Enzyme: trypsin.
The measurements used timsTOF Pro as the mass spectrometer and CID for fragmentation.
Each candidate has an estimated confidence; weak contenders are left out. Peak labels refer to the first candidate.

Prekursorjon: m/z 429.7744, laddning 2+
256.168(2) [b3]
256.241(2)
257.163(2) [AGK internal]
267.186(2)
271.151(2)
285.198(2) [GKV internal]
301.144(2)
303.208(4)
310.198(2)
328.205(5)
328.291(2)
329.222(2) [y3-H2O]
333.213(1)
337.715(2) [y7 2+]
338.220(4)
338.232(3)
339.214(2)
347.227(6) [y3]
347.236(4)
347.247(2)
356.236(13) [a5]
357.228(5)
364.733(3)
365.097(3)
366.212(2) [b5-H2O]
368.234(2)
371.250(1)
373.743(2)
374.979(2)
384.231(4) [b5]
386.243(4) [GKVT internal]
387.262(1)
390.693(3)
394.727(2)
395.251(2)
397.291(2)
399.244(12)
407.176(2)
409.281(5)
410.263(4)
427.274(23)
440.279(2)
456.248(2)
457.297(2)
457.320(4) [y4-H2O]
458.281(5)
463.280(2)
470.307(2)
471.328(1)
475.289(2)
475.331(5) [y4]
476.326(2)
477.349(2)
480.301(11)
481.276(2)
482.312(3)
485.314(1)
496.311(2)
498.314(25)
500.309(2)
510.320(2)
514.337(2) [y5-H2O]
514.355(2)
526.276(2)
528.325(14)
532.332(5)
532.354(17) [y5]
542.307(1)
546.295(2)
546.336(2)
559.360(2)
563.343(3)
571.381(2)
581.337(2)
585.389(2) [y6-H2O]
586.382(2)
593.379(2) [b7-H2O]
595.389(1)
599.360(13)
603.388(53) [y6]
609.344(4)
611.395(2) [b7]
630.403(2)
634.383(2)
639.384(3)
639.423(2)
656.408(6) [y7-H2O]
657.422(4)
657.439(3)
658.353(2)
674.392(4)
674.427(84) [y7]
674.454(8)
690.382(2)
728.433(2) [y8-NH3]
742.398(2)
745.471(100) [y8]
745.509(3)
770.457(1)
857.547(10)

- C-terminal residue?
  K, lysine.

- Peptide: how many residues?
  The peptide is 9 residues long.

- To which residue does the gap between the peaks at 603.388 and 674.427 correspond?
  The difference is 71.039, which corresponds to alanine (A), residue mass 71.037.

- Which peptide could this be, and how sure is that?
  IAAAGKVTK
Reliability: high, 99%

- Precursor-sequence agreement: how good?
  From the calculated m/z, 429.7740, an error of +0.9 ppm follows.

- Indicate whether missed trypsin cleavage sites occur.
  1, after K6.

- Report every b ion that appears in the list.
  b3, b5 and b7.